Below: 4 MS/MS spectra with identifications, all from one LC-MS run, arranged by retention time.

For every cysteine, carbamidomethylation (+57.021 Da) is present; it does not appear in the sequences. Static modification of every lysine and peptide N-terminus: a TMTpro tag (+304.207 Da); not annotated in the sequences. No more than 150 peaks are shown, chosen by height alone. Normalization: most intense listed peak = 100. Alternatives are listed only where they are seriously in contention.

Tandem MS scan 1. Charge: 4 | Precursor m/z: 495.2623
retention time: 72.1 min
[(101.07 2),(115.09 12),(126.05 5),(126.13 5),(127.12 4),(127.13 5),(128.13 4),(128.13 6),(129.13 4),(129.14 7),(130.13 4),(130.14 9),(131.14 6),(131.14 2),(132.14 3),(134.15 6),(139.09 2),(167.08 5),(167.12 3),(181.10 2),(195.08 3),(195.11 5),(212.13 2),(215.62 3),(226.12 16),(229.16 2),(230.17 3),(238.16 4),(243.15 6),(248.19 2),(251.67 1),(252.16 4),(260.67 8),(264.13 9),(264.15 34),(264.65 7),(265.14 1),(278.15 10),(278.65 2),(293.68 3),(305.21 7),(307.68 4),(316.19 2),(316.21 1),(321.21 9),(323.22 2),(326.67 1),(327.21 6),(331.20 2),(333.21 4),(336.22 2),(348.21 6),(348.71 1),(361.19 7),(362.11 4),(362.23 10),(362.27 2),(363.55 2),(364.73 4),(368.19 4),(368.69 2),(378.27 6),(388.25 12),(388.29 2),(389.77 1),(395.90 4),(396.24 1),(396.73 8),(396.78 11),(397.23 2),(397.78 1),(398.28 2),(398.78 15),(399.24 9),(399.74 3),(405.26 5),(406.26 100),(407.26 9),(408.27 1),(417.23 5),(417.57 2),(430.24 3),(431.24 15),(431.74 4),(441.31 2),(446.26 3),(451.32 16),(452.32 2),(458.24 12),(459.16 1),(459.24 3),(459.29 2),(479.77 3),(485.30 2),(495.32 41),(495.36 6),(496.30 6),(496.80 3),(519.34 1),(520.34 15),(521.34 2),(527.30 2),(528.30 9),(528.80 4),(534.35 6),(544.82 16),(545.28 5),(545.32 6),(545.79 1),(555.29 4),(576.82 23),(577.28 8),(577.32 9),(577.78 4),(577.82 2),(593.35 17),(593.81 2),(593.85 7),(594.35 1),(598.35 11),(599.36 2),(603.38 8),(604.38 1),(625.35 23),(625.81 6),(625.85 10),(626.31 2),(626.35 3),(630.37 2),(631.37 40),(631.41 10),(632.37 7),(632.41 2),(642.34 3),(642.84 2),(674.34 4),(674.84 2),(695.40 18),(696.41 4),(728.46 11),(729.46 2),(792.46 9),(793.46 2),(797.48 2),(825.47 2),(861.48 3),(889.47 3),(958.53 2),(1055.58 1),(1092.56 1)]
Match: TPQPPPPS(+79.97)PPM(+15.99)K (confidence 99%)
Assigned peaks: 451.32 y1 +K; 598.35 y2 +M(+15.99); 695.40 y3 +P; 348.21 y3++; 792.46 y4 +P; 396.73 y4++; 577.28 y7++ +PPS(+79.97); 625.81 y8++ +P; 674.34 y9++ +P; 406.26 b1 +T; 631.37 b3 +PQ; 825.47 b5 +PP; 534.35 y2-CH4SO; 631.41 y3-CH4SO; 316.21 y3-CH4SO++; 728.46 y4-CH4SO; 364.73 y4-CH4SO++; 861.48 y5-H3PO4; 431.24 y5-H3PO4++; 958.53 y6-H3PO4; 479.77 y6-H3PO4++; 1055.58 y7-H3PO4; 528.30 y7-H3PO4++; 545.28 y7-CH4SO++; 576.82 y8-H3PO4++; 593.81 y8-CH4SO++; 625.35 y9-H3PO4++; 642.34 y9-CH4SO++; 485.30 b2-H2O; 378.27 a1; 603.38 a3; 797.48 a5; 167.12 int PP-CO; 195.11 int PP; 226.12 int PQ; 362.11 int PPS(+79.97); 459.16 int PPPS(+79.97); 101.07 immonium Q; 305.21 cleaved tag; 126.13 reporter ion; 127.12 reporter ion; 127.13 reporter ion; 128.13 reporter ion; 128.13 reporter ion; 129.13 reporter ion; 129.14 reporter ion; 130.13 reporter ion; 130.14 reporter ion; 131.14 reporter ion; 131.14 reporter ion; 132.14 reporter ion; 134.15 reporter ion; 348.71 y3++ isotope; 397.23 y4++ isotope; 407.26 b1 isotope; 408.27 b1 2nd isotope; 431.74 y5-H3PO4++ isotope; 452.32 y1 isotope; 528.80 y7-H3PO4++ isotope; 545.79 y7-CH4SO++ isotope; 577.32 y8-H3PO4++ isotope; 577.78 y7++ isotope; 577.82 y8-H3PO4++ 2nd isotope; 599.36 y2 isotope; 604.38 a3 isotope; 625.85 y9-H3PO4++ isotope; 626.31 y8++ isotope; 626.35 y9-H3PO4++ 2nd isotope; 632.37 b3 isotope; 632.41 y3-CH4SO isotope; 642.84 y9-CH4SO++ isotope; 674.84 y9++ isotope; 696.41 y3 isotope; 729.46 y4-CH4SO isotope; 793.46 y4 isotope

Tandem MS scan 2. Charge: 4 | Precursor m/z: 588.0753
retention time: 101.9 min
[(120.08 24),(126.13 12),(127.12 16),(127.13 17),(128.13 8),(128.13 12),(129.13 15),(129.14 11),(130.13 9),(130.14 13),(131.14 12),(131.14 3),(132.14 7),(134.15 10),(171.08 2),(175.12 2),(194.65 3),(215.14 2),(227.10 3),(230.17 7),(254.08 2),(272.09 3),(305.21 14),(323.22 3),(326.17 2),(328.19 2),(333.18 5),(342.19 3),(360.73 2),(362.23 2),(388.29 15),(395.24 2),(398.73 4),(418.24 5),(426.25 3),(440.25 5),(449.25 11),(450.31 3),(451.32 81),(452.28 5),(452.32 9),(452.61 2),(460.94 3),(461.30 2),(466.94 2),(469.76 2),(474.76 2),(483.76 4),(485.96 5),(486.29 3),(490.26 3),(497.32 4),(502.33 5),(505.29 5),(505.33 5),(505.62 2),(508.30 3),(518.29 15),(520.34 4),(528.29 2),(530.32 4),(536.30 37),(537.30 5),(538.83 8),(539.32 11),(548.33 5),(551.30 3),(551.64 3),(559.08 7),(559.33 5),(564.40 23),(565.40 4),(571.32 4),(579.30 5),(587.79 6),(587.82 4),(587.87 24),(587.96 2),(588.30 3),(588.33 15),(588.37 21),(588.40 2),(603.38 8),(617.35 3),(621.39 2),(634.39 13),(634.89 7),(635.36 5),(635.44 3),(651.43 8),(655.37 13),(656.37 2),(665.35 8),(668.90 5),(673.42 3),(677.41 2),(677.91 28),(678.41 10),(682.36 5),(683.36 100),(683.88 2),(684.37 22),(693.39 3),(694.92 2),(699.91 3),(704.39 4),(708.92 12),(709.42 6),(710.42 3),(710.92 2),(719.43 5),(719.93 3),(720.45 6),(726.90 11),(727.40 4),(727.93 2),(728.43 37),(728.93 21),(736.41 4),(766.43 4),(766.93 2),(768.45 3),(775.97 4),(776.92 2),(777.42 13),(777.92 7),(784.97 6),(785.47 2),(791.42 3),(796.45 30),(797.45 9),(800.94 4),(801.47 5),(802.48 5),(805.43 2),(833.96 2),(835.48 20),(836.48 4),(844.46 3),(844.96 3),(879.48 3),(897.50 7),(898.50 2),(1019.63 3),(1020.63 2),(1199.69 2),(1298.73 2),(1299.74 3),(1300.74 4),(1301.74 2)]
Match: GSSFLTSKDS(+79.97)SLK (confidence 98%)
Assigned peaks: 451.32 y1 +K; 564.40 y2 +L; 651.43 y3 +S; 726.90 y7++; 777.42 y8++ +T; 833.96 y9++ +L; 362.23 b1 +G; 536.30 b3 +SS; 683.36 b4 +F; 796.45 b5 +L; 897.50 b6 +T; 708.92 b8++ +SK; 766.43 b9++ +D; 720.45 y4-H3PO4; 360.73 y4-H3PO4++; 835.48 y5-H3PO4; 418.24 y5-H3PO4++; 634.39 y6-H3PO4++; 677.91 y7-H3PO4++; 728.43 y8-H3PO4++; 784.97 y9-H3PO4++; 518.29 b3-H2O; 665.35 b4-H2O; 879.48 b6-H2O; 699.91 b8-H2O++; 800.94 b10-H3PO4++; 844.46 b11-H3PO4++; 508.30 a3; 655.37 a4; 768.45 a5; 215.14 int LT; 502.33 int SK-H2O; 520.34 int SK; 548.33 int KD; 603.38 int TSK-H2O; 617.35 int SKD-H2O; 621.39 int TSK; 635.36 int SKD; 736.41 int TSKD; 120.08 immonium F; 305.21 cleaved tag; 126.13 reporter ion; 127.12 reporter ion; 127.13 reporter ion; 128.13 reporter ion; 128.13 reporter ion; 129.13 reporter ion; 129.14 reporter ion; 130.13 reporter ion; 130.14 reporter ion; 131.14 reporter ion; 131.14 reporter ion; 132.14 reporter ion; 134.15 reporter ion; 452.32 y1 isotope; 537.30 b3 isotope; 565.40 y2 isotope; 634.89 y6-H3PO4++ isotope; 656.37 a4 isotope; 678.41 y7-H3PO4++ isotope; 684.37 b4 isotope; 709.42 b8++ isotope; 727.40 y7++ isotope; 728.93 y8-H3PO4++ isotope; 766.93 b9++ isotope; 777.92 y8++ isotope; 785.47 y9-H3PO4++ isotope; 797.45 b5 isotope; 836.48 y5-H3PO4 isotope; 844.96 b11-H3PO4++ isotope; 898.50 b6 isotope

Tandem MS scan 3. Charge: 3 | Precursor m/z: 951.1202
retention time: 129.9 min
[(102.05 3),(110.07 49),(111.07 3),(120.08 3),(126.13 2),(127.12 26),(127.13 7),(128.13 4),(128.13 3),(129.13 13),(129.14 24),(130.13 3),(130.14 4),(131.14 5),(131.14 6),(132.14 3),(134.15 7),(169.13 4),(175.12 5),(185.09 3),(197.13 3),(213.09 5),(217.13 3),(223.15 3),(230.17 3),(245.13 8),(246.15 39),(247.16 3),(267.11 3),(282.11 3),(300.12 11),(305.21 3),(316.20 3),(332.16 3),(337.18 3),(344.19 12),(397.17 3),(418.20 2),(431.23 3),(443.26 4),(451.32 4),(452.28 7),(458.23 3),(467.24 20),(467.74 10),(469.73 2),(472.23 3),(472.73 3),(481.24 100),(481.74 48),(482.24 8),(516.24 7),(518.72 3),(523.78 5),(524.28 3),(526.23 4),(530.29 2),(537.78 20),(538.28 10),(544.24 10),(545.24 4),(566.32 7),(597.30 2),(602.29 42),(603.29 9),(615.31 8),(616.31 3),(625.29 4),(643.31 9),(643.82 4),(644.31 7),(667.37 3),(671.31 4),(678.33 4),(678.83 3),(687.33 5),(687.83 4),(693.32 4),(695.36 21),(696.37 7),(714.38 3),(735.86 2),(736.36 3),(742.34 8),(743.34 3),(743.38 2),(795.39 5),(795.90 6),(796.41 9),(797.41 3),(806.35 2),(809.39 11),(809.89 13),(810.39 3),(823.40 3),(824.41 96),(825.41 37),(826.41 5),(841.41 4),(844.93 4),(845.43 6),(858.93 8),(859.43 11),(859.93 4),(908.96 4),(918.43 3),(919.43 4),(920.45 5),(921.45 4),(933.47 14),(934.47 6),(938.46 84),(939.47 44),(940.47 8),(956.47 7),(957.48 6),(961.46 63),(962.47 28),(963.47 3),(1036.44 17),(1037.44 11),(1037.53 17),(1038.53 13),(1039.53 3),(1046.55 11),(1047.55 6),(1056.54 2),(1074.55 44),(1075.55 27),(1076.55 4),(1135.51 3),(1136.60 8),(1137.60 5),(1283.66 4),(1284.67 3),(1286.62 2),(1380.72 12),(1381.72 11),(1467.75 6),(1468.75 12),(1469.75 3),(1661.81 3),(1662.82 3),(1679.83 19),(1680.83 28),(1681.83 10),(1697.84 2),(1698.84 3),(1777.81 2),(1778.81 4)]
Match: FNEEHIPDSPFVVPVAS(+79.97)PSGDAR (confidence 99%)
Assigned peaks: 175.12 y1 +R; 246.15 y2 +A; 418.20 y4 +GD; 602.29 y6 +PS; 1036.44 y10; 518.72 y10++; 1135.51 y11 +V; 1777.81 y17; 452.28 b1 +F; 566.32 b2 +N; 695.36 b3 +E; 824.41 b4 +E; 961.46 b5 +H; 481.24 b5++; 1074.55 b6 +I; 537.78 b6++; 1286.62 b8 +PD; 643.82 b8++; 687.33 b9++ +S; 735.86 b10++ +P; 809.39 b11++ +F; 858.93 b12++ +V; 671.31 y7-H3PO4; 742.34 y8-H3PO4; 841.41 y9-H3PO4; 938.46 y10-H3PO4; 469.73 y10-H3PO4++; 1037.53 y11-H3PO4; 1136.60 y12-H3PO4; 1283.66 y13-H3PO4; 1380.72 y14-H3PO4; 1467.75 y15-H3PO4; 1679.83 y17-H3PO4; 472.23 b5-H2O++; 1056.54 b6-H2O; 678.33 b9-H2O++; 1698.84 b12-H2O; 667.37 a3; 796.41 a4; 933.47 a5; 1046.55 a6; 169.13 int VP-CO; 185.09 int SP; 197.13 int VP; 213.09 int PD; 217.13 int PF-CO; 245.13 int PF; 267.11 int EH; 282.11 int PDS-H2O; 300.12 int PDS; 332.16 int SPF; 344.19 int PFV; 397.17 int PDSP; 431.23 int SPFV; 443.26 int PFVV; 544.24 int PDSPF; 643.31 int PDSPFV; 102.05 immonium E; 110.07 immonium H; 120.08 immonium F; 305.21 cleaved tag; 126.13 reporter ion; 127.12 reporter ion; 127.13 reporter ion; 128.13 reporter ion; 128.13 reporter ion; 129.13 reporter ion; 129.14 reporter ion; 130.13 reporter ion; 130.14 reporter ion; 131.14 reporter ion; 131.14 reporter ion; 132.14 reporter ion; 134.15 reporter ion; 111.07 immonium H isotope; 247.16 y2 isotope; 472.73 b5-H2O++ isotope; 481.74 b5++ isotope; 482.24 b5++ 2nd isotope; 538.28 b6++ isotope; 545.24 int PDSPF isotope; 603.29 y6 isotope; 644.31 int PDSPFV isotope; 678.83 b9-H2O++ isotope; 687.83 b9++ isotope; 696.37 b3 isotope; 736.36 b10++ isotope; 743.34 y8-H3PO4 isotope; 797.41 a4 isotope; 809.89 b11++ isotope; 810.39 b11++ 2nd isotope; 825.41 b4 isotope; 826.41 b4 2nd isotope; 859.43 b12++ isotope; 859.93 b12++ 2nd isotope; 934.47 a5 isotope; 939.47 y10-H3PO4 isotope; 940.47 y10-H3PO4 2nd isotope; 962.47 b5 isotope; 963.47 b5 2nd isotope; 1037.44 y10 isotope; 1038.53 y11-H3PO4 isotope; 1039.53 y11-H3PO4 2nd isotope; 1047.55 a6 isotope; 1075.55 b6 isotope; 1076.55 b6 2nd isotope; 1137.60 y12-H3PO4 isotope; 1284.67 y13-H3PO4 isotope; 1381.72 y14-H3PO4 isotope; 1680.83 y17-H3PO4 isotope; 1681.83 y17-H3PO4 2nd isotope; 1778.81 y17 isotope

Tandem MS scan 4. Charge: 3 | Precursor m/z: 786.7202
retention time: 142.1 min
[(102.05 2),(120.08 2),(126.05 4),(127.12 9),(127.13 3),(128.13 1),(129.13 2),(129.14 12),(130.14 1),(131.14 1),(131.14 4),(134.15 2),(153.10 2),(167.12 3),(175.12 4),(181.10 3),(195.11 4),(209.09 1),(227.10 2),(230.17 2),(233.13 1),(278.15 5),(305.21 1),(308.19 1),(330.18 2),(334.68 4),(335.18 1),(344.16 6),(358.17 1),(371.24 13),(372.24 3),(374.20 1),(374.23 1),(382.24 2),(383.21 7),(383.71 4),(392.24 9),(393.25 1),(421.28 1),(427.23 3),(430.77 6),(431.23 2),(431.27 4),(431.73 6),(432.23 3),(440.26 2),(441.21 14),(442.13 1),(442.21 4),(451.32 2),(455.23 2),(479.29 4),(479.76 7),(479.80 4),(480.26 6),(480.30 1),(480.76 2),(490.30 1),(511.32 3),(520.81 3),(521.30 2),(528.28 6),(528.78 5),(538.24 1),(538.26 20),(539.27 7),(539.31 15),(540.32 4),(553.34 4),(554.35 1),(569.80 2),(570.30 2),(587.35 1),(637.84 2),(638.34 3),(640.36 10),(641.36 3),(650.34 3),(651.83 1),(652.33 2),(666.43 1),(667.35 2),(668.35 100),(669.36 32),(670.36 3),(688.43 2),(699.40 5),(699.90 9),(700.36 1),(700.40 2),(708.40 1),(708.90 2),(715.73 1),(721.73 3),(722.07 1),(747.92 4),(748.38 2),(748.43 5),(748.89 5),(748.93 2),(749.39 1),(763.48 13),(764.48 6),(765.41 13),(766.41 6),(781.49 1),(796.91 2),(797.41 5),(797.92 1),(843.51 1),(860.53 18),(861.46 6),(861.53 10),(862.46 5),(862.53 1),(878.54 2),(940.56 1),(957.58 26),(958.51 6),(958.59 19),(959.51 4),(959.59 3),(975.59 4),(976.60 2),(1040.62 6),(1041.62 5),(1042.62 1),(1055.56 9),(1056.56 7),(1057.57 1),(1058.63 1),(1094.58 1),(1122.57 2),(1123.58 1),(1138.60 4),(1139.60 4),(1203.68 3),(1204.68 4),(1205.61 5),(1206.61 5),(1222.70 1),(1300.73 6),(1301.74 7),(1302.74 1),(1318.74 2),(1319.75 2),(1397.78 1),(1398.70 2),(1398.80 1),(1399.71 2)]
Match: SFEPPPYT(+79.97)PPPILS(+79.97)PVR (confidence 99%)
Assigned peaks: 175.12 y1 +R; 371.24 y3 +PV; 538.24 y4 +S(+79.97); 861.46 y7 +PIL; 431.23 y7++; 958.51 y8 +P; 479.76 y8++; 1055.56 y9 +P; 528.28 y9++; 392.24 b1 +S; 539.31 b2 +F; 668.35 b3 +E; 765.41 b4 +P; 1122.57 b7 +PPY; 440.26 y4-H3PO4; 553.34 y5-H3PO4; 666.43 y6-H3PO4; 763.48 y7-H3PO4; 382.24 y7-H3PO4++; 860.53 y8-H3PO4; 430.77 y8-H3PO4++; 957.58 y9-H3PO4; 479.29 y9-H3PO4++; 1138.60 y10-H3PO4; 569.80 y10-H3PO4++; 1398.70 y12-H3PO4; 748.38 y13-H3PO4++; 796.91 y14-H3PO4++; 521.30 b2-H2O; 650.34 b3-H2O; 1205.61 b8-H3PO4; 1399.71 b10-H3PO4; 511.32 a2; 640.36 a3; 1094.58 a7; 167.12 int PP-CO; 195.11 int PP; 209.09 int EP-H2O; 227.10 int EP; 308.19 int PPI; 358.17 int PPY; 421.28 int PPIL; 442.13 int PYT(+79.97); 455.23 int PPPY; 102.05 immonium E; 120.08 immonium F; 305.21 cleaved tag; 127.12 reporter ion; 127.13 reporter ion; 128.13 reporter ion; 129.13 reporter ion; 129.14 reporter ion; 130.14 reporter ion; 131.14 reporter ion; 131.14 reporter ion; 134.15 reporter ion; 372.24 y3 isotope; 393.25 b1 isotope; 431.27 y8-H3PO4++ isotope; 479.80 y9-H3PO4++ isotope; 480.26 y8++ isotope; 480.30 y9-H3PO4++ 2nd isotope; 480.76 y8++ 2nd isotope; 528.78 y9++ isotope; 540.32 b2 isotope; 554.35 y5-H3PO4 isotope; 570.30 y10-H3PO4++ isotope; 641.36 a3 isotope; 669.36 b3 isotope; 670.36 b3 2nd isotope; 764.48 y7-H3PO4 isotope; 766.41 b4 isotope; 861.53 y8-H3PO4 isotope; 862.46 y7 isotope; 862.53 y8-H3PO4 2nd isotope; 958.59 y9-H3PO4 isotope; 959.51 y8 isotope; 959.59 y9-H3PO4 2nd isotope; 1056.56 y9 isotope; 1057.57 y9 2nd isotope; 1123.58 b7 isotope; 1139.60 y10-H3PO4 isotope; 1206.61 b8-H3PO4 isotope

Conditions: TMT-labelled peptides enriched for phosphopeptides (pS/pT/pY), fractionated, analysed by LC-MS with a 180 min gradient. Experimental condition: fraction: 1. The protein sample was treated with trypsin for digestion. For these spectra the fragmentation method was HCD.